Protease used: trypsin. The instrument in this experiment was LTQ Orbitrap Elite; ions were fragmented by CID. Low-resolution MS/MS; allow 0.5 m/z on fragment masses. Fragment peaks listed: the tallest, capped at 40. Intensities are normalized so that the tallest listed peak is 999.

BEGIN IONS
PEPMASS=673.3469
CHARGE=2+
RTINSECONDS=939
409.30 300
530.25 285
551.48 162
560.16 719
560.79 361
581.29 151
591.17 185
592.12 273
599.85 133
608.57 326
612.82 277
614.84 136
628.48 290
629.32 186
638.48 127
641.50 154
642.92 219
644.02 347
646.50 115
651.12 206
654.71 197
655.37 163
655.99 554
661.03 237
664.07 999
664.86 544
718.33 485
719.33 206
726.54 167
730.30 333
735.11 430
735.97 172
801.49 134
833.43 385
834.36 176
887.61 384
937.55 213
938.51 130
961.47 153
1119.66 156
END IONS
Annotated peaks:
409.30,y(3)
551.48,y(10)-H2O++
581.29,y(5)
628.48,b(6)
664.07,precursor-H2O++
718.33,y(6)
719.33,y(6) iso1
833.43,y(7)
834.36,y(7) iso1
937.55,b(9)
938.51,b(9) iso1
961.47,y(8)
1119.66,y(10)
Suggested sequence: IISAKDHGDSFR (99%)
Modifications: none | Chemical formula: C58H92N18O19 | Theoretical neutral mass: 1344.6786 Da | Precursor error: +0.5 ppm | Share of listed intensity explained: 34% | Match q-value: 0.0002 | Residues whose order the peaks leave open: S3-A4, G8-D9, S10-R12